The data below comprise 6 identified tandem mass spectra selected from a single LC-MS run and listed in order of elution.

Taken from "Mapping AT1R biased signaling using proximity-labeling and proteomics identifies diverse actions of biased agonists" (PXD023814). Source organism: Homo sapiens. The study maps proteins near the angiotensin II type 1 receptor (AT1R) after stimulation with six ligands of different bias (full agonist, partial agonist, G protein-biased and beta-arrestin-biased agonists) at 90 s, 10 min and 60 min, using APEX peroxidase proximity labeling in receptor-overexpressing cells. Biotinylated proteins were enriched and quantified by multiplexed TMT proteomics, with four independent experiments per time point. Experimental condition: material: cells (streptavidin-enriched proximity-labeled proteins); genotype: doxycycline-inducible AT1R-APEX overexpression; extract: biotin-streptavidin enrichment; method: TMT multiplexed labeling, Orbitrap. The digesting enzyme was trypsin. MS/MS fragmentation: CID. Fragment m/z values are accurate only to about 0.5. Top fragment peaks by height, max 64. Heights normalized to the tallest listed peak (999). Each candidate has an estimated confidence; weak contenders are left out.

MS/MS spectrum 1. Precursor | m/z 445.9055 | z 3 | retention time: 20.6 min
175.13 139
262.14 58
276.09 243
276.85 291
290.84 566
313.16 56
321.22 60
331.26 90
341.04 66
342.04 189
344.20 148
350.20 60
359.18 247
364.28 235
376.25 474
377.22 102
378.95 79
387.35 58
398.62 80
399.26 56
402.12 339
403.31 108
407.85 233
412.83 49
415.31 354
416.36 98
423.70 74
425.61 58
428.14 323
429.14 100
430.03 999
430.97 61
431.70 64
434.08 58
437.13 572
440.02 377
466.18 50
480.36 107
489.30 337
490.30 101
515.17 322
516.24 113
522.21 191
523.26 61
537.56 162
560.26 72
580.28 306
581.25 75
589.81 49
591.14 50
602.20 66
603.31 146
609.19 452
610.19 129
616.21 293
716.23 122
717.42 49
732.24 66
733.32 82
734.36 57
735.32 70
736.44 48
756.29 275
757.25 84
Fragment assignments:
175.13 → y1 +R
262.14 → y2 +S
359.18 → y3 +P
522.21 → y4 +Y
609.19 → y5 +S
756.29 → y6 +F
344.20 → b1 +[TMT6plex]-N
580.28 → b3 +VH
290.84 → b3^2+
364.28 → b4^2+ +F
407.85 → b5^2+ +S
489.30 → b6^2+ +Y
480.36 → b6-H2O^2+
415.31 → a2
440.02 → parent-H2O^3+
523.26 → y4 13C
610.19 → y5 13C
757.25 → y6 13C
Candidate sequences:
- [TMT6plex]-NVHFSYPSR (high)

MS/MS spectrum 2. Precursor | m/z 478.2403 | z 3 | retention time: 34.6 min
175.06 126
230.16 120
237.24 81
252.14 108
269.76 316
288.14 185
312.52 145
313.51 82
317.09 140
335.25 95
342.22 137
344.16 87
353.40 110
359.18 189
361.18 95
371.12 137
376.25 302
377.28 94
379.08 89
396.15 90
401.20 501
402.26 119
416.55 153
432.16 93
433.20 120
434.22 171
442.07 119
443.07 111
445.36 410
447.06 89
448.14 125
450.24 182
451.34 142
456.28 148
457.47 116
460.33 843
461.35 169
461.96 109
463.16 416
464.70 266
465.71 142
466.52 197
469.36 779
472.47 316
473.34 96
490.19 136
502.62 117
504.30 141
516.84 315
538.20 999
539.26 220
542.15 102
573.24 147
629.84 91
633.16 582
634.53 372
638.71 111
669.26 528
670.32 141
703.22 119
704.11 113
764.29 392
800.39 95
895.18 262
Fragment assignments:
175.06 → y1 +R
288.14 → y2 +L
401.20 → y3 +L
538.20 → y4 +H
269.76 → y4^2+
669.26 → y5 +M
335.25 → y5^2+
800.39 → y6 +M
359.18 → b1 +[TMT6plex]-E
633.16 → b3 +NC[Carbamidomethyl]
764.29 → b4 +M
895.18 → b5 +M
448.14 → b5^2+
516.84 → b6^2+ +H
573.24 → b7^2+ +L
629.84 → b8^2+ +L
472.47 → parent-H2O^3+
402.26 → y3 13C
539.26 → y4 13C
670.32 → y5 13C
Candidate sequences:
- [TMT6plex]-ENC[Carbamidomethyl]MMHLLR (high)

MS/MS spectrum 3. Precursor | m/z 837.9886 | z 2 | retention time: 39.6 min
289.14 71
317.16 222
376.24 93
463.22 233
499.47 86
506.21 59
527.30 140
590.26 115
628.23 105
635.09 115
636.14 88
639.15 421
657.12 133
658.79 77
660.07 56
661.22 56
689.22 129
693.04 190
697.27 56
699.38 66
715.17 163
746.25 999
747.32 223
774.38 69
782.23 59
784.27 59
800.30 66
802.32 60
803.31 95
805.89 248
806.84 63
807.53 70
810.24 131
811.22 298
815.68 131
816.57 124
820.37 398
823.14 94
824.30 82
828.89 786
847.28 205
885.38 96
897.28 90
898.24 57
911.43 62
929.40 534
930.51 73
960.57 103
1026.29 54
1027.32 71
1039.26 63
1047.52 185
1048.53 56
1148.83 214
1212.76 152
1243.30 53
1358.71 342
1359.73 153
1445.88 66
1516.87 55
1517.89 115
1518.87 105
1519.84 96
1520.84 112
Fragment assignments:
376.24 → y1 +K[TMT6plex]
463.22 → y2 +S
746.25 → y5 +PGE
847.28 → y6 +T
960.57 → y7 +L
1047.52 → y8 +S
1358.71 → y11 +PIT
317.16 → b1 +[TMT6plex]-S
527.30 → b3 +PI
628.23 → b4 +T
715.17 → b5 +S
929.40 → b7 +LT
1212.76 → b10 +PGE
697.27 → b5-H2O
911.43 → b7-H2O
289.14 → a1
499.47 → a3
828.89 → parent-H2O^2+
747.32 → y5 13C
930.51 → b7 13C
1048.53 → y8 13C
1359.73 → y11 13C
Candidate sequences:
- [TMT6plex]-SPITSLTPGESK[TMT6plex] (high)

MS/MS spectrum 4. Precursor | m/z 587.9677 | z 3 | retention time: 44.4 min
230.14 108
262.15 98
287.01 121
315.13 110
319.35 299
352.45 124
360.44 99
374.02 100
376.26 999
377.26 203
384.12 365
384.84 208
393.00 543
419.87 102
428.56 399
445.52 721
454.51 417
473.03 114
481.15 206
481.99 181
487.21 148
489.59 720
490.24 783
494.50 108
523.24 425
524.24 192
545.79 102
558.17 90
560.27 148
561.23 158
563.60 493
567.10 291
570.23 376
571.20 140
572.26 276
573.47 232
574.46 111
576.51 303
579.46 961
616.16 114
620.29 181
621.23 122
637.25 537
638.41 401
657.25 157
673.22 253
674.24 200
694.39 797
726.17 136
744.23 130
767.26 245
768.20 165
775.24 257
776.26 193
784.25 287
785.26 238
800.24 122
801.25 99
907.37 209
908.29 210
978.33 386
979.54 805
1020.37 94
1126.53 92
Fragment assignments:
374.02 → y3 +QAR
487.21 → y4 +L
616.16 → y5 +E
673.22 → y6 +G
494.50 → y8^2+ +WQ
775.24 → b5
481.15 → b6^2+ +W
572.26 → b4-NH3
561.23 → a4
Candidate sequences:
- [TMT6plex]-NTSGWWQGELQAR (fairly high)

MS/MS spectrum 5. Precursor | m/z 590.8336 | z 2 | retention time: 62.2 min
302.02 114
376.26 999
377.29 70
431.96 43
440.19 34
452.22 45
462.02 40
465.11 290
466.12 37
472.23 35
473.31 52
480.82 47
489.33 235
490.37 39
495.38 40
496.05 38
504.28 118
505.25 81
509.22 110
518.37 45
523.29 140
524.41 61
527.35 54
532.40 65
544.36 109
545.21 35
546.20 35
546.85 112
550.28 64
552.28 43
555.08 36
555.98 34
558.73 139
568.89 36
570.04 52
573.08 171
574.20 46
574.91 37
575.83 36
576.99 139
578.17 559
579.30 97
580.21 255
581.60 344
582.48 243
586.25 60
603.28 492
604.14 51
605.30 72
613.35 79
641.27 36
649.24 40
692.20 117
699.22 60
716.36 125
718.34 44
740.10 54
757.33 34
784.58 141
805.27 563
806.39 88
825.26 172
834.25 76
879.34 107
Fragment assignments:
376.26 → y1 +K[TMT6plex]
489.33 → y2 +I
603.28 → y3 +N
716.36 → y4 +L
879.34 → y5 +Y
504.28 → y6^2+ +Q
302.02 → b2 +[Acetyl]-MQ
465.11 → b3 +Y
578.17 → b4 +L
692.20 → b5 +N
805.27 → b6 +I
472.23 → y2-NH3
586.25 → y3-NH3
581.60 → parent-H2O^2+
377.29 → y1 13C
466.12 → b3 13C
490.37 → y2 13C
579.30 → b4 13C
604.14 → y3 13C
806.39 → b6 13C
Candidate sequences:
- [Acetyl]-MQYLNIK[TMT6plex] (high)

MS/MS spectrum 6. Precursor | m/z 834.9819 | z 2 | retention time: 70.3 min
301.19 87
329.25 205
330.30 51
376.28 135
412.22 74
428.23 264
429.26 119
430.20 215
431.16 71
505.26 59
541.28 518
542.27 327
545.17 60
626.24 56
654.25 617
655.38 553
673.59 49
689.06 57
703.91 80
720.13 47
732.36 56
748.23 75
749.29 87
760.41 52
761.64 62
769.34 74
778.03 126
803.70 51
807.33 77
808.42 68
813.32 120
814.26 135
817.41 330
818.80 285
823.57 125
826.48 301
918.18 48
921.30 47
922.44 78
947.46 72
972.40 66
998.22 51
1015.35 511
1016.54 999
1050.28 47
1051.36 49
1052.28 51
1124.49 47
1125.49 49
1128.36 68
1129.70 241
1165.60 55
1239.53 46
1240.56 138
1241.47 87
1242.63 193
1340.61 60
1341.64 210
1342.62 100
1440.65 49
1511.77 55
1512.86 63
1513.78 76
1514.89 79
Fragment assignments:
430.20 → y4
545.17 → y5 +D
1015.35 → y9
1128.36 → y10 +I
1340.61 → y12 +VI
329.25 → b1 +[TMT6plex]-V
428.23 → b2 +V
541.28 → b3 +I
654.25 → b4 +I
1124.49 → b8
1239.53 → b9 +D
412.22 → y4-H2O
998.22 → y9-NH3
301.19 → a1
626.24 → a4
431.16 → y4 13C
Candidate sequences:
- [TMT6plex]-VVIIPPFEDGTPR (high)